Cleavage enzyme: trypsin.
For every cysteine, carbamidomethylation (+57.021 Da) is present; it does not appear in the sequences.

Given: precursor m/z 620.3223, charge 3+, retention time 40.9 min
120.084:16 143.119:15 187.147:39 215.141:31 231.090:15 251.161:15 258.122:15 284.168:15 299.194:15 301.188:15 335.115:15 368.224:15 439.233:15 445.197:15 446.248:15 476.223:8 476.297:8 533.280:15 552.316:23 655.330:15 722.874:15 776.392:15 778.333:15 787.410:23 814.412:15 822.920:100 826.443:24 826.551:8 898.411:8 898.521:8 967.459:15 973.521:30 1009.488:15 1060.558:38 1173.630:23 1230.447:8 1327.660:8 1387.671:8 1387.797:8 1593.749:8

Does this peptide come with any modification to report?
Modifications to report: none.

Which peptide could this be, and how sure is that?
  TLAEGDVLSFHHITYR	almost certain, 99%

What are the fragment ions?
439.233	y3
552.316	y4
826.443	y6
973.521	y7
1060.558	y8
1173.630	y9
722.874	y12(2+)
787.410	y13(2+)
822.920	y14(2+)
215.141	b2
814.412	y14-NH3(2+)
187.147	a2
120.084	F immonium

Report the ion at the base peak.
m/z 822.920 is y14(2+): the last 14 residues (AEGDVLSFHHITYR), charge 2+.

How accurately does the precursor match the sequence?
By calculation the m/z is 620.3197, which means an error of +4.2 ppm.

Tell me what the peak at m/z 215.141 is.
For m/z 215.141, the assignment is b2: the first 2 residues (TL), charge 1+.

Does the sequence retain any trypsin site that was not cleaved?
The peptide contains none.